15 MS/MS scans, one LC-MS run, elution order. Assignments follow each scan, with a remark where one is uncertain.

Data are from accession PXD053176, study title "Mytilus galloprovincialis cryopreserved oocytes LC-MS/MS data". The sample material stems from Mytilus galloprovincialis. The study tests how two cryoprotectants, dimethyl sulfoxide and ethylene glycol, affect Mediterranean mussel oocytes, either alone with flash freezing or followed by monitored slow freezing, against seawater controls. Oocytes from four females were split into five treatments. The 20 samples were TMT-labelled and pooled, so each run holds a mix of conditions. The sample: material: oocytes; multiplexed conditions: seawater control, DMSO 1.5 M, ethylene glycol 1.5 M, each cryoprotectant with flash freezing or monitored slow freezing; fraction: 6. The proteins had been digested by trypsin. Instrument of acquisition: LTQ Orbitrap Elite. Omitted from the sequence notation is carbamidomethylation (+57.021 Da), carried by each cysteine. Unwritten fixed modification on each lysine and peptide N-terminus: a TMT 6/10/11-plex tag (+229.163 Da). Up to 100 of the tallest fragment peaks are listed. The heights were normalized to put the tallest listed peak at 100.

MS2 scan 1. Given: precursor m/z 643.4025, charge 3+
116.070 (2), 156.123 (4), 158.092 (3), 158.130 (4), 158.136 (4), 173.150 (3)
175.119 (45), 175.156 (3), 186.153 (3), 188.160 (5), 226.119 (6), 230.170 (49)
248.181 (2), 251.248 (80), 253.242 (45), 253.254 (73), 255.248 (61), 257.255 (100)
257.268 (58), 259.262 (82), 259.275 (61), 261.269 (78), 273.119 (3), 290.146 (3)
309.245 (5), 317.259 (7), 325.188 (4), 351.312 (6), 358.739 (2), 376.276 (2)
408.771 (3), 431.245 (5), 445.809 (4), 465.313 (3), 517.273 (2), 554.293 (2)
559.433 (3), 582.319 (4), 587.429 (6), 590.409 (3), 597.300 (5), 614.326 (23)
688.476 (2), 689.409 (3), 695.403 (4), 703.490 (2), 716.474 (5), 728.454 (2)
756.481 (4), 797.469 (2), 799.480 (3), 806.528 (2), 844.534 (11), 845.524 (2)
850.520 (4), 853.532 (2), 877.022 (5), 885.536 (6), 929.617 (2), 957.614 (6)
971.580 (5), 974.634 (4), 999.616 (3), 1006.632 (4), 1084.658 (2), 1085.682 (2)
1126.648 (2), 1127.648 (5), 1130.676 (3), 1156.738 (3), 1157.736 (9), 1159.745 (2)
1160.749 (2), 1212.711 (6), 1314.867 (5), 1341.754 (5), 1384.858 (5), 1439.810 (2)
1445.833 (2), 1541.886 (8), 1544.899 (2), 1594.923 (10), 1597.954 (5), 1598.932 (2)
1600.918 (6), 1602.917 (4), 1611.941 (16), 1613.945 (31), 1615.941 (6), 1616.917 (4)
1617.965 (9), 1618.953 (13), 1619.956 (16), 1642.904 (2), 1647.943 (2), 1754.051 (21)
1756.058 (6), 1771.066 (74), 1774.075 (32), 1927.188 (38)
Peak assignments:
  175.12 y1
  290.15 y2
  517.27 y4
  614.33 y5
  971.58 y6
  1084.66 y7
  1212.71 y8
  1341.75 y9
  587.43 b1
  716.47 b2
  358.74 b2++
  844.53 b3
  957.61 b4
  1314.87 b5
  1754.05 b9
  158.09 y1-NH3
  273.12 y2-NH3
  597.30 y5-NH3
  559.43 a1
  688.48 a2
  929.62 a4
  230.17 tag ion
Matches: {"KEQIKPQVDR": "probable"}

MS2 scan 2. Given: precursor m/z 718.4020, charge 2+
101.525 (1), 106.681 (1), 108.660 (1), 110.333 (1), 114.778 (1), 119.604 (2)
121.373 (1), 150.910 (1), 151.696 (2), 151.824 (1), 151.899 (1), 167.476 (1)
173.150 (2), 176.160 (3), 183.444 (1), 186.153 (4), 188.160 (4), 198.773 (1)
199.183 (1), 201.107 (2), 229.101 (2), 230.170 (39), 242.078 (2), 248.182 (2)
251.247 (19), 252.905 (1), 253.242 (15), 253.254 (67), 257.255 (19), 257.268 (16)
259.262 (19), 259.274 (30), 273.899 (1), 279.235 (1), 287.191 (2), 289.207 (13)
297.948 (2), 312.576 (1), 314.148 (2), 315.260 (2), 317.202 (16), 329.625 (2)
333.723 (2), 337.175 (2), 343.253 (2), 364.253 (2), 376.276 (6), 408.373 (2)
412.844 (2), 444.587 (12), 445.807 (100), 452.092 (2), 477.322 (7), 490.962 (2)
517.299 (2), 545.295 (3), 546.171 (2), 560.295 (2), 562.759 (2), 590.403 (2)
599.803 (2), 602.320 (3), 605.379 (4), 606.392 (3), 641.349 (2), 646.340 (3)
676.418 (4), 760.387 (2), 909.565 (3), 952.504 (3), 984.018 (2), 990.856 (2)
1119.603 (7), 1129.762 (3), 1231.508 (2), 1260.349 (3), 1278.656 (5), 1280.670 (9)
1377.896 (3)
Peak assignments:
  376.28 y1
  477.32 y2
  605.38 y3
  676.42 y4
  1119.60 y8
  317.20 b1
  545.30 b3
  646.34 b4
  760.39 b5
  289.21 a1
  517.30 a3
  230.17 tag ion
Matches: {"SPMTNAQTK": "probable"}

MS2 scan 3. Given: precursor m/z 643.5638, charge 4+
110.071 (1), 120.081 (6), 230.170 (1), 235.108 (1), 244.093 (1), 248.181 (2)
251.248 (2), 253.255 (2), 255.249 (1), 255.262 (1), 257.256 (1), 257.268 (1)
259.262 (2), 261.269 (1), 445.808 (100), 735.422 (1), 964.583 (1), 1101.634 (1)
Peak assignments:
  735.42 y5
  110.07 imm. H
  120.08 imm. F
  230.17 tag ion
Matches: {"FDQIDNQCTNAYHSQSGK": "uncertain"}

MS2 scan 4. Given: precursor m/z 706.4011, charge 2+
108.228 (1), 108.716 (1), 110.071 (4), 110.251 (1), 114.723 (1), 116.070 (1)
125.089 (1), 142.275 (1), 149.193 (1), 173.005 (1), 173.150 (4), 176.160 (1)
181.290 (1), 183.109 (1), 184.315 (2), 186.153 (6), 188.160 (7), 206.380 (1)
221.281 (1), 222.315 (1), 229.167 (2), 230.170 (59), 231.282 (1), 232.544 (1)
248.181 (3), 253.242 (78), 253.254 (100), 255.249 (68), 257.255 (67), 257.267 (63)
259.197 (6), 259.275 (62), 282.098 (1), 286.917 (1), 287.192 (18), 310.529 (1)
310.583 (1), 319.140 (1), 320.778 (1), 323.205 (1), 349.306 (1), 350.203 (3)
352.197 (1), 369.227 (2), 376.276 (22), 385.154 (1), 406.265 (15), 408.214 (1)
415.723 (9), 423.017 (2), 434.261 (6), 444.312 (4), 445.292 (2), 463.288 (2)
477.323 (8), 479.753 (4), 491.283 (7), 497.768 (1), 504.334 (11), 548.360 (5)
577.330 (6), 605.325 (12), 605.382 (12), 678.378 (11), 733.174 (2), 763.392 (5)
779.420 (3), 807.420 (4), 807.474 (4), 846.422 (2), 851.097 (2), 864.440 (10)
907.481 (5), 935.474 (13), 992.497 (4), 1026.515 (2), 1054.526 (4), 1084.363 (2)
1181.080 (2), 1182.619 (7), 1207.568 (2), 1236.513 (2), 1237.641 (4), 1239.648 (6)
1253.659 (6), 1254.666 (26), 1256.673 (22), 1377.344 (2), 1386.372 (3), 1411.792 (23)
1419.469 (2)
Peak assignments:
  376.28 y1
  477.32 y2
  548.36 y3
  605.38 y4
  807.47 y6
  287.19 b1
  434.26 b2
  491.28 b3
  605.33 b4
  807.42 b6
  864.44 b7
  935.47 b8
  259.20 a1
  406.27 a2
  463.29 a3
  577.33 a4
  779.42 a6
  907.48 a8
  1411.79 parent
  230.17 tag ion
Matches: {"GFGNTTGATK": "secure"}

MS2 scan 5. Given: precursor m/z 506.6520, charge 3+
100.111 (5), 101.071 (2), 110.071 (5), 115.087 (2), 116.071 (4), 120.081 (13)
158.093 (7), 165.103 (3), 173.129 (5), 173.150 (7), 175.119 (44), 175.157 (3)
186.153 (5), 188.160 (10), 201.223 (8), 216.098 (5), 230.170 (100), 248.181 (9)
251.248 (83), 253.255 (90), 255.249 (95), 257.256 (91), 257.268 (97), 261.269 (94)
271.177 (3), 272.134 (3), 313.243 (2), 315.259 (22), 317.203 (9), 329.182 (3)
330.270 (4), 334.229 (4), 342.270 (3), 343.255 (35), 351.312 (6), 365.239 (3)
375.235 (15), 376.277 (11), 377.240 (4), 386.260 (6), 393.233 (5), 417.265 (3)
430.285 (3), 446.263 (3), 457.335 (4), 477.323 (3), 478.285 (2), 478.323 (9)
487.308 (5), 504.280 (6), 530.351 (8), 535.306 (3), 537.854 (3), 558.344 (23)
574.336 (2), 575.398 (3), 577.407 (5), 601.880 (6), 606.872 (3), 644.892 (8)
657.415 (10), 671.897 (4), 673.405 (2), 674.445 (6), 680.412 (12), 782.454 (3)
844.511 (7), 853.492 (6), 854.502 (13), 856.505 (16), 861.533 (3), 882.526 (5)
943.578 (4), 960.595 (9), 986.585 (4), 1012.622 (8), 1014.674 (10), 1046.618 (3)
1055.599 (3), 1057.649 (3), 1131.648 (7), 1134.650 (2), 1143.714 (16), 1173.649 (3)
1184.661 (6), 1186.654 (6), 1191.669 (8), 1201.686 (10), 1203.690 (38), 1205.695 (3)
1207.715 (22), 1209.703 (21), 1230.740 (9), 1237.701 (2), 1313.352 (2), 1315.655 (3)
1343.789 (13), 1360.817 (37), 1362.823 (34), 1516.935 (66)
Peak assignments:
  175.12 y1
  375.24 y3
  504.28 y4
  861.53 y5
  960.60 y6
  317.20 b1
  558.34 b3
  657.42 b4
  1014.67 b5
  1143.71 b6
  1230.74 b7
  158.09 y1-NH3
  271.18 y2-NH3
  844.51 y5-NH3
  943.58 y6-NH3
  606.87 b7-H2O++
  417.27 a2
  530.35 a3
  101.07 imm. Q
  230.17 tag ion
Matches: {"SQLVKESIR": "probable"}

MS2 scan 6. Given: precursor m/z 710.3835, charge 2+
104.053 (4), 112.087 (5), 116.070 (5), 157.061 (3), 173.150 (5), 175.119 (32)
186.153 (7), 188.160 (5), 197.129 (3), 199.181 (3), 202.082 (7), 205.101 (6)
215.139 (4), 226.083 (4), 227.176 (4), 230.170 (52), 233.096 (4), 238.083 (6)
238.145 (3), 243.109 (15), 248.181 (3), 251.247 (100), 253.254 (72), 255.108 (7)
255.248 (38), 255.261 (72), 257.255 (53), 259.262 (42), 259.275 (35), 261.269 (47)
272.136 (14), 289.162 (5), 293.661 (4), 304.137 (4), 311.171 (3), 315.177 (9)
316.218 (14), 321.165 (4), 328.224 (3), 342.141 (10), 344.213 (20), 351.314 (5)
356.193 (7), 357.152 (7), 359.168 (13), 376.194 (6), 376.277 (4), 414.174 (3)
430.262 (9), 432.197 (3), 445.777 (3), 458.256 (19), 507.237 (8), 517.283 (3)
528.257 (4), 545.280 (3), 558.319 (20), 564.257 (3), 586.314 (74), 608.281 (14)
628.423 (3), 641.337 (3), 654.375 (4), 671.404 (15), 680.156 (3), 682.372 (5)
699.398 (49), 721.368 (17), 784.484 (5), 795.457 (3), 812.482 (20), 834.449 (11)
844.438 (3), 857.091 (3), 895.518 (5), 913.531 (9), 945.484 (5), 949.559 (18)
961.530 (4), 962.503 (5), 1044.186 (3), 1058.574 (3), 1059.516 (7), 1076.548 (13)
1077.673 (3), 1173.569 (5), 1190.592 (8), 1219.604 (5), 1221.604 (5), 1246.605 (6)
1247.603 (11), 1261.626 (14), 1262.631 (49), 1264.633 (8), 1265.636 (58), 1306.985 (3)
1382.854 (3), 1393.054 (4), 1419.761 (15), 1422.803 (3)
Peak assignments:
  175.12 y1
  289.16 y2
  376.19 y3
  507.24 y4
  608.28 y5
  721.37 y6
  834.45 y7
  962.50 y8
  1076.55 y9
  344.21 b1
  458.26 b2
  586.31 b3
  699.40 b4
  812.48 b5
  913.53 b6
  272.14 y2-NH3
  359.17 y3-NH3
  945.48 y8-NH3
  1059.52 y9-NH3
  682.37 b4-NH3
  795.46 b5-NH3
  895.52 b6-H2O
  316.22 a1
  430.26 a2
  558.32 a3
  671.40 a4
  784.48 a5
  1419.76 parent
  328.22 internal LIT
  356.19 internal NQL
  104.05 imm. M
  112.09 imm. R-NH3
  230.17 tag ion
Matches: {"NNQLITMSNR": "secure"}

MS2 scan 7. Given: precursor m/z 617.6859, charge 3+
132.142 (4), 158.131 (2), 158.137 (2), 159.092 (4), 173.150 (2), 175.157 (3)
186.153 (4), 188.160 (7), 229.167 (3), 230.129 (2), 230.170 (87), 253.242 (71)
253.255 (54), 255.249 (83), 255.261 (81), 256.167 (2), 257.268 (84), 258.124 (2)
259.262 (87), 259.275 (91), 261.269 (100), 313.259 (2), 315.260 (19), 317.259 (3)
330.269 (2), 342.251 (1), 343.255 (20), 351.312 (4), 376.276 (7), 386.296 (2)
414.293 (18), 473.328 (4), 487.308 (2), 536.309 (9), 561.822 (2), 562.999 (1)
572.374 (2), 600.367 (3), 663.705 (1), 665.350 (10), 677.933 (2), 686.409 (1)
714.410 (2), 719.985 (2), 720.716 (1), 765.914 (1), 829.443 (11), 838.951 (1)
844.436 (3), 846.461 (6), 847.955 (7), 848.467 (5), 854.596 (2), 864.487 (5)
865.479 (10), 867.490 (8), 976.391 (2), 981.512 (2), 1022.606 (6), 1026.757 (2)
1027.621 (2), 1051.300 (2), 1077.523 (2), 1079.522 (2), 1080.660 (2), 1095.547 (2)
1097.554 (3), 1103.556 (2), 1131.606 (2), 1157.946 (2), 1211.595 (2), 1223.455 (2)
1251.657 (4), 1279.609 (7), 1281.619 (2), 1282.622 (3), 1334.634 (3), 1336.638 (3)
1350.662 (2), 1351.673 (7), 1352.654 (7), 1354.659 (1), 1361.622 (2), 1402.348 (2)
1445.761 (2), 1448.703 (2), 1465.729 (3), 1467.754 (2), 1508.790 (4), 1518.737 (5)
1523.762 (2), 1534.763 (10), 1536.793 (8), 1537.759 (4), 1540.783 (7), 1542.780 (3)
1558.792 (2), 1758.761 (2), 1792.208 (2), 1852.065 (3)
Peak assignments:
  376.28 y1
  536.31 y2
  665.35 y3
  1022.61 y4
  1508.79 y8
  343.26 b1
  414.29 b2
  600.37 b3
  714.41 b4
  829.44 b5
  315.26 a1
  386.30 a2
  572.37 a3
  159.09 imm. W
  230.17 tag ion
Matches: {"IAWNDKECK": "probable"}

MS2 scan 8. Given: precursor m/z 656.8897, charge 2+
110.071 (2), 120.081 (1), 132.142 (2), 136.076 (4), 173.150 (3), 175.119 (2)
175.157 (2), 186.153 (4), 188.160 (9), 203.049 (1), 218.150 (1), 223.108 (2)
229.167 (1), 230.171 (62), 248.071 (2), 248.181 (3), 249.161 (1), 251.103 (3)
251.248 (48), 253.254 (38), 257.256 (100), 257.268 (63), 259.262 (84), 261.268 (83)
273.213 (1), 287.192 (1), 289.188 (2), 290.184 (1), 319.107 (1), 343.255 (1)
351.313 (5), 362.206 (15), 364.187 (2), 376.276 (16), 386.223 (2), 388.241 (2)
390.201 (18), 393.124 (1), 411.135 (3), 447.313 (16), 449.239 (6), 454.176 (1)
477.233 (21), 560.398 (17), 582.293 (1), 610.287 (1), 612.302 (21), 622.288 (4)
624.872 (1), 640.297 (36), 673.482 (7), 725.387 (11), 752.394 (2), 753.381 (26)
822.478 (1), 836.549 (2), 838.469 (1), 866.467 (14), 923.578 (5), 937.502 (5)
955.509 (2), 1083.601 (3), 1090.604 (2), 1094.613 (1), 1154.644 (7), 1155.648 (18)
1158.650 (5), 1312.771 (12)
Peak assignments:
  376.28 y1
  447.31 y2
  560.40 y3
  673.48 y4
  836.55 y5
  923.58 y6
  390.20 b1
  477.23 b2
  640.30 b3
  753.38 b4
  866.47 b5
  937.50 b6
  622.29 b3-H2O
  362.21 a1
  449.24 a2
  612.30 a3
  725.39 a4
  838.47 a5
  1312.77 parent
  364.19 internal SYI
  136.08 imm. Y
  230.17 tag ion
Matches: {"CSYILAK": "secure"}

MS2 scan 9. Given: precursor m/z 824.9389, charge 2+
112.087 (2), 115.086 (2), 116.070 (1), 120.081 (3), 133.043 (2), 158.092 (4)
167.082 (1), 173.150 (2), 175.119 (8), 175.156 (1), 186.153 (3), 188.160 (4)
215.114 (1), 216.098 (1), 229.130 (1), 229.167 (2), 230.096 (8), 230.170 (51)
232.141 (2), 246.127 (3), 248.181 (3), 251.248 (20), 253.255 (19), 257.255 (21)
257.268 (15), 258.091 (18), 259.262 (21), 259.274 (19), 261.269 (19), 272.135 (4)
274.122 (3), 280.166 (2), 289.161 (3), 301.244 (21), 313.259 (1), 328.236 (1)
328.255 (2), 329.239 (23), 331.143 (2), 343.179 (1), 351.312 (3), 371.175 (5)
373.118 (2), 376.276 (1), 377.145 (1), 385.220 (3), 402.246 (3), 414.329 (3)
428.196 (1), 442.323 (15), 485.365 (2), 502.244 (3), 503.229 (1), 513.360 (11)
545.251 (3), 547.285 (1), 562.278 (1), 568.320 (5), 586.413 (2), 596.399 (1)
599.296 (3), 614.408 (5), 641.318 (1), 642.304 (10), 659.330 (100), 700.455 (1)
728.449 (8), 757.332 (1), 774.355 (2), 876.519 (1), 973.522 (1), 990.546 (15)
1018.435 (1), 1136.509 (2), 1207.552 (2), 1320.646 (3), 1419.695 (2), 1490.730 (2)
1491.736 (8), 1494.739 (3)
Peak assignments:
  175.12 y1
  232.14 y2
  289.16 y3
  402.25 y4
  562.28 y5
  659.33 y6
  774.36 y7
  1136.51 y10
  1207.55 y11
  1320.65 y12
  329.24 b1
  442.32 b2
  513.36 b3
  614.41 b4
  728.45 b5
  990.55 b7
  158.09 y1-NH3
  215.11 y2-NH3
  272.14 y3-NH3
  385.22 y4-NH3
  545.25 y5-NH3
  642.30 y6-NH3
  757.33 y7-NH3
  1018.44 y9-NH3
  596.40 b4-H2O
  973.52 b7-NH3
  301.24 a1
  414.33 a2
  485.37 a3
  586.41 a4
  700.46 a5
  216.10 internal TN
  230.10 internal PC-CO
  246.13 internal CL-CO
  258.09 internal PC
  274.12 internal CL
  331.14 internal CLG
  371.18 internal PCL
  373.12 internal DPC
  377.15 internal NFD
  428.20 internal PCLG
  112.09 imm. R-NH3
  120.08 imm. F
  133.04 imm. C(cam)
  230.17 tag ion
Matches: {"VLATNFDPCLGGR": "secure"}

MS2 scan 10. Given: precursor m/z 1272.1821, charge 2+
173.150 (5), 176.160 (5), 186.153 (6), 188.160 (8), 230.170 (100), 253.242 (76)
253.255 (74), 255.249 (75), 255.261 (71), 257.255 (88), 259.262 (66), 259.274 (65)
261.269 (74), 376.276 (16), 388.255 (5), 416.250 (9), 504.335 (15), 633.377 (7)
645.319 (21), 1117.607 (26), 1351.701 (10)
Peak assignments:
  376.28 y1
  504.34 y2
  633.38 y3
  416.25 b1
  645.32 b3
  1117.61 b5
  1351.70 b7
  388.26 a1
  230.17 tag ion
Matches: {"WNDKDFSIANNFEQK": "probable"}

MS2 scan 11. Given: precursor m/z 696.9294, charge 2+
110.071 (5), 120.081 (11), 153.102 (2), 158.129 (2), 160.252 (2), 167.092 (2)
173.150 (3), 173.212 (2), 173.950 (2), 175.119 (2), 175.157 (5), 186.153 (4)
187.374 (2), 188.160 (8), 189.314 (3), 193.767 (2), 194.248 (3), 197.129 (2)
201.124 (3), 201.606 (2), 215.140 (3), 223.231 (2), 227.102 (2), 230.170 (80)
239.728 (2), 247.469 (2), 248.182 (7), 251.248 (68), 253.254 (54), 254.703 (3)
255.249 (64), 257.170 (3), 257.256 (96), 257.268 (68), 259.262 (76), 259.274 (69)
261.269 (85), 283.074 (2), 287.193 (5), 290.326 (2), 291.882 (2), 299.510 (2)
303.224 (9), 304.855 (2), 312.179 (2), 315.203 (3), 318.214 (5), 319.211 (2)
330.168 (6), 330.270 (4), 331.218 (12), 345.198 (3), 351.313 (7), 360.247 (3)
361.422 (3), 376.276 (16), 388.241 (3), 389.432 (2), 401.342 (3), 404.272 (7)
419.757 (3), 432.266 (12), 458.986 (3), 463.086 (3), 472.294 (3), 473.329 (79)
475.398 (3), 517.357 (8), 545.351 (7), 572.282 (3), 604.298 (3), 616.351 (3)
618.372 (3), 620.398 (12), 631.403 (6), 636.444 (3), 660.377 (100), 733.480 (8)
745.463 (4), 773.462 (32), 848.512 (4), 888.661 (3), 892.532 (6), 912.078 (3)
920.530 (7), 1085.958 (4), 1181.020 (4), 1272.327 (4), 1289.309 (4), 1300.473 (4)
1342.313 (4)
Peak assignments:
  376.28 y1
  473.33 y2
  620.40 y3
  733.48 y4
  848.51 y5
  331.22 b1
  432.27 b2
  545.35 b3
  660.38 b4
  773.46 b5
  920.53 b6
  472.29 y6-H2O++
  303.22 a1
  404.27 a2
  517.36 a3
  745.46 a5
  892.53 a6
  330.17 internal TLD
  120.08 imm. F
  230.17 tag ion
Matches: {"TTLDLFPK": "secure"}

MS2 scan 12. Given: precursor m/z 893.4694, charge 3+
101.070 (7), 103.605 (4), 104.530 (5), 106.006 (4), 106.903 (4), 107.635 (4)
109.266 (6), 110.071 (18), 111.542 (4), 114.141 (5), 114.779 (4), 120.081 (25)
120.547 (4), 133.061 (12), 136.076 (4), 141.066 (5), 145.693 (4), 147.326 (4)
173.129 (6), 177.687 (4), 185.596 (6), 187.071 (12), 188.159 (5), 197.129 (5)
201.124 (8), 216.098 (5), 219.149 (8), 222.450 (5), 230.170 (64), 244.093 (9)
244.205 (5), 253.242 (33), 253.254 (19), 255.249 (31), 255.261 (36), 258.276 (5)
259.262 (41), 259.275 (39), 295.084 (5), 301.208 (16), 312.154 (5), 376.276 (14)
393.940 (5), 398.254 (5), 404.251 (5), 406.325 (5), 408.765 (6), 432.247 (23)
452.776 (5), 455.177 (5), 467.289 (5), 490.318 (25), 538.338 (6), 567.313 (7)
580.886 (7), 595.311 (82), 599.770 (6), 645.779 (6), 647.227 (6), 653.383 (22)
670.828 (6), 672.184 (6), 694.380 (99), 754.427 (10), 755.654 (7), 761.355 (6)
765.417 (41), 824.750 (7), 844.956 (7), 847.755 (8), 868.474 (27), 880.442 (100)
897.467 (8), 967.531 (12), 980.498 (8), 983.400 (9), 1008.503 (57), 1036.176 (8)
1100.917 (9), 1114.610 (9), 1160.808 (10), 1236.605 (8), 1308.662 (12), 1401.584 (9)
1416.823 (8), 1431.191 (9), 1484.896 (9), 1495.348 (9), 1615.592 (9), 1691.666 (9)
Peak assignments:
  376.28 y1
  490.32 y2
  653.38 y3
  754.43 y4
  868.47 y5
  1114.61 y7
  301.21 b1
  432.25 b2
  595.31 b3
  694.38 b4
  765.42 b5
  880.44 b6
  1008.50 b7
  1236.61 b9
  404.25 a2
  567.31 a3
  173.13 internal TV-CO
  187.07 internal AD
  201.12 internal TV
  216.10 internal NT
  244.09 internal DQ
  101.07 imm. Q
  120.08 imm. F
  136.08 imm. Y
  230.17 tag ion
Matches: {"AMYVADQIDAGTVFVNTYNK": "secure"}

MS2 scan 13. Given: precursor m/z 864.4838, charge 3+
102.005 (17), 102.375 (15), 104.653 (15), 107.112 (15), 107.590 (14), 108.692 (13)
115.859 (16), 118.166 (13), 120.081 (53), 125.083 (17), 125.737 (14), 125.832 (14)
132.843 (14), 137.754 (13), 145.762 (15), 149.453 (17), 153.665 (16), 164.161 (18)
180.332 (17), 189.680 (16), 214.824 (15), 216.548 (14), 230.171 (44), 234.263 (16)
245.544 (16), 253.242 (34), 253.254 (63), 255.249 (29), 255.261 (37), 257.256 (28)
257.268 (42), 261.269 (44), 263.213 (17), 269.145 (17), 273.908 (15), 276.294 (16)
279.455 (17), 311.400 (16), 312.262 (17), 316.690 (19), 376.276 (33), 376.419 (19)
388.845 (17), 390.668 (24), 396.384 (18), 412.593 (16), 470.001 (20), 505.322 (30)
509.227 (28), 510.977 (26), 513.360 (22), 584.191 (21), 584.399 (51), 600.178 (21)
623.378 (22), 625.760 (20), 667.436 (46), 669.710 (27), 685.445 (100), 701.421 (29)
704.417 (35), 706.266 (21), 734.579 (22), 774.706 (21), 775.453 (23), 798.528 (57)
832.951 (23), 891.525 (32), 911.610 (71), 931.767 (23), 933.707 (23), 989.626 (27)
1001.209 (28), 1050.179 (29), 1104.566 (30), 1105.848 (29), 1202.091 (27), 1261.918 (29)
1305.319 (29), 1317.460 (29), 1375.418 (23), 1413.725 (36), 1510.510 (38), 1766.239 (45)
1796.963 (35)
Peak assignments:
  376.28 y1
  505.32 y2
  704.42 y4
  775.45 y5
  513.36 b3
  584.40 b4
  685.45 b5
  798.53 b6
  911.61 b7
  667.44 b5-H2O
  120.08 imm. F
  230.17 tag ion
Matches: {"LAVATLLFEGTNEEVAAQEK": "probable"}

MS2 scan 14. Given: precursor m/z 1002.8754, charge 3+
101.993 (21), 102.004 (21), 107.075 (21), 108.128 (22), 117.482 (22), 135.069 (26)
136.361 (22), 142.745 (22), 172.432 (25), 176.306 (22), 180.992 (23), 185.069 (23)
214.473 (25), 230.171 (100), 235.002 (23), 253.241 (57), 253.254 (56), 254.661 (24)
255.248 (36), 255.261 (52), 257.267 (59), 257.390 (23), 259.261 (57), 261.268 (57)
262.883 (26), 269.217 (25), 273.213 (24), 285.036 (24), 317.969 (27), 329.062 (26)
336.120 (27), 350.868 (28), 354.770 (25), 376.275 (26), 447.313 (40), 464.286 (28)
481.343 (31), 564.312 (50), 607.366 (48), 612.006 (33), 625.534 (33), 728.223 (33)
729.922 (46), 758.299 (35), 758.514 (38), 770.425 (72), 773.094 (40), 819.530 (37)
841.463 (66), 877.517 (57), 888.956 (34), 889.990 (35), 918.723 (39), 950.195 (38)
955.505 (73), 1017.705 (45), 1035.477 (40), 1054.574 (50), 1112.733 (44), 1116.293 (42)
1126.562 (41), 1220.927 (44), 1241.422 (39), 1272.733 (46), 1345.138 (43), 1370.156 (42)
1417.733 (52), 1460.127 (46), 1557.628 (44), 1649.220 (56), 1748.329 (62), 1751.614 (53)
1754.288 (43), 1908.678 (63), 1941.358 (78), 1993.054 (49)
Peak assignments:
  376.28 y1
  447.31 y2
  877.52 y6
  607.37 b3
  770.43 b4
  841.46 b5
  955.51 b6
  1054.57 b7
  230.17 tag ion
Matches: {"TIYYANVNEDAFISSIVTTVEAK": "probable"}

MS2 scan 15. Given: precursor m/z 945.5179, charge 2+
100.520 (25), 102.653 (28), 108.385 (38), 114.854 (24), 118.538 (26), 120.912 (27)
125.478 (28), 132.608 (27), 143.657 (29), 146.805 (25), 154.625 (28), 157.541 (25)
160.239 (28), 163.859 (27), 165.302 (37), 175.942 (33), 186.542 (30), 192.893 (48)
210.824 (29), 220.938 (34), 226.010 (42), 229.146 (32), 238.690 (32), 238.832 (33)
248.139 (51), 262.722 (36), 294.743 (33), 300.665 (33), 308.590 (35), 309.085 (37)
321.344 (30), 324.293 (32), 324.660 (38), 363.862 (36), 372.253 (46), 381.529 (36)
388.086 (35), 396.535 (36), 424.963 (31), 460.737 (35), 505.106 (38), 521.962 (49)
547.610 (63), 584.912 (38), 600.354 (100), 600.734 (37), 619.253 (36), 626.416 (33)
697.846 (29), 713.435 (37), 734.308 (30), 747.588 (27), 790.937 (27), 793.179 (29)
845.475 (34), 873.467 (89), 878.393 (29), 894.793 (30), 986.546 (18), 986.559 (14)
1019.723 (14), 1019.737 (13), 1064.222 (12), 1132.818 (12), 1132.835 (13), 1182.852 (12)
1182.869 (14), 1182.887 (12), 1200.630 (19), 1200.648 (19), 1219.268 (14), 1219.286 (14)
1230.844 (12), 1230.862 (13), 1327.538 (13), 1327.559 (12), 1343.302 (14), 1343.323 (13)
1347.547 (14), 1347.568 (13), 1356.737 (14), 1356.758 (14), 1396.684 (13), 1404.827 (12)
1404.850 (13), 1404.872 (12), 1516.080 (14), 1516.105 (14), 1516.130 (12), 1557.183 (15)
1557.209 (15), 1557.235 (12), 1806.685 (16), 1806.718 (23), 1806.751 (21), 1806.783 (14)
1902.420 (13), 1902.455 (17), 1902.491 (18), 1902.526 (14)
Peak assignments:
  600.35 b3
  713.44 b4
  873.47 b5
  986.56 b6
  1200.65 b8
  845.48 a5
Matches: {"LQELCLVDPSQFVI": "probable"}